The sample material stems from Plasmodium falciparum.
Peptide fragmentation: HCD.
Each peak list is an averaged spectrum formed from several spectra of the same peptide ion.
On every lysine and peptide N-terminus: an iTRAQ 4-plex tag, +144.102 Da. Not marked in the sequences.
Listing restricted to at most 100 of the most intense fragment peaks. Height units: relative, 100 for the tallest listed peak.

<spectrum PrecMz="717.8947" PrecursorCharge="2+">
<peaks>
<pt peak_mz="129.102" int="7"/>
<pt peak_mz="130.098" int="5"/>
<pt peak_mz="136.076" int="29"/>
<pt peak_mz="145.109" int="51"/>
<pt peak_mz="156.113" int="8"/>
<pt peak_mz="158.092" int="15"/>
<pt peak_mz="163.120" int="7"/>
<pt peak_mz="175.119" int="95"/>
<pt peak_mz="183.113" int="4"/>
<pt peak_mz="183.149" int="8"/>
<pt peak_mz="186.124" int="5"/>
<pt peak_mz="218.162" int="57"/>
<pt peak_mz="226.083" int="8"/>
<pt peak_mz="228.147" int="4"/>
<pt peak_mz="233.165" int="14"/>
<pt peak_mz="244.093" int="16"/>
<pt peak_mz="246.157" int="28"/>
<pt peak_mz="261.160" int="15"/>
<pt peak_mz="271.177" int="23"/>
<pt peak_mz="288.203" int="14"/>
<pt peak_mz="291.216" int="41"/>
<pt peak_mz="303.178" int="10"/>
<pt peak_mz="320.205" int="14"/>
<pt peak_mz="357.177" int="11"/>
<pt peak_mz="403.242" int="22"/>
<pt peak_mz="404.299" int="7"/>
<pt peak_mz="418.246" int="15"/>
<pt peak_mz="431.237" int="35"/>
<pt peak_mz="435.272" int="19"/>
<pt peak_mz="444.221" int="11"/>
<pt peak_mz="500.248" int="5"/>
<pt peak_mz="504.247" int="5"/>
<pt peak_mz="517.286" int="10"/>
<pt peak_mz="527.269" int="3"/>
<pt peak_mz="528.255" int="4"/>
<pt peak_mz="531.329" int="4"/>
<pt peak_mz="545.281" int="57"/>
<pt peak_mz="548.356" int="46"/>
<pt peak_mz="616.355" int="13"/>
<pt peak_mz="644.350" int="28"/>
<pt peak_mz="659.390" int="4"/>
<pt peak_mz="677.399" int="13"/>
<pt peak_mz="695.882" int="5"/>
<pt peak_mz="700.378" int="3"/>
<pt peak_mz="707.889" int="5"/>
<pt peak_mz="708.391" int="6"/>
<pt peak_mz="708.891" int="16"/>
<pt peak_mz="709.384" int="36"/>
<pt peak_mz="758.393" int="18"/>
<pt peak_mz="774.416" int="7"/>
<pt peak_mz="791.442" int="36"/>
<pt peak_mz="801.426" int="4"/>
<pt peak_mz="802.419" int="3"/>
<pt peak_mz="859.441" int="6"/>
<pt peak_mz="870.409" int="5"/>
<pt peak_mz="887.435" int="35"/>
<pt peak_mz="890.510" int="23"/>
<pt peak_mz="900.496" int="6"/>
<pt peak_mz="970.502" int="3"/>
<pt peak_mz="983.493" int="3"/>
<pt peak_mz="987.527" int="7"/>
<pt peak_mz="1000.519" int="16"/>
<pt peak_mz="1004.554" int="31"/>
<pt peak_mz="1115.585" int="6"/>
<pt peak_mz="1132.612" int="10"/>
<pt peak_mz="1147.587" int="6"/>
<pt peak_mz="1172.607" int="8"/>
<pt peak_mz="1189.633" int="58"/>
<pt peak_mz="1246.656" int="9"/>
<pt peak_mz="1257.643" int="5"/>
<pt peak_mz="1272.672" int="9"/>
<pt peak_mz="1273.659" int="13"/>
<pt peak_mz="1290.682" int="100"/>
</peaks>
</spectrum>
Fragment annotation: 175.119 is y1 +R; 288.203 is y2 +L; 435.272 is y3 +F; 548.356 is y4 +L; 677.399 is y5 +E; 791.442 is y6 +N; 890.510 is y7 +V; 1004.554 is y8 +N; 1132.612 is y9 +Q; 1189.633 is y10 +G; 246.157 is b1 +T; 303.178 is b2 +G; 431.237 is b3 +Q; 545.281 is b4 +N; 644.350 is b5 +V; 758.393 is b6 +N; 887.435 is b7 +E; 1000.519 is b8 +L; 1147.587 is b9 +F; 158.092 is y1-NH3; 271.177 is y2-NH3; 418.246 is y3-NH3; 531.329 is y4-NH3; 659.390 is y5-H2O; 774.416 is y6-NH3; 987.527 is y8-NH3; 1115.585 is y9-NH3; 1172.607 is y10-NH3; 527.269 is b4-H2O; 528.255 is b4-NH3; 870.409 is b7-NH3; 983.493 is b8-NH3; 218.162 is a1; 403.242 is a3; 517.286 is a4; 616.355 is a5; 859.441 is a7; 708.891 is precursor-H2O 2+; 709.384 is precursor-NH3 2+; 226.083 is NE-H2O internal; 233.165 is LF-CO internal; 244.093 is NE internal; 261.160 is LF internal; 357.177 is NEL internal; 504.247 is NELF internal; 145.109 is tag ion
Sequence: TGQNVNELFLR 99%
Calculated monoisotopic mass: 1433.7749 Da
Share of listed intensity explained: 75%
Backbone bonds with an ion: 10 of 10
Order taken from the database: none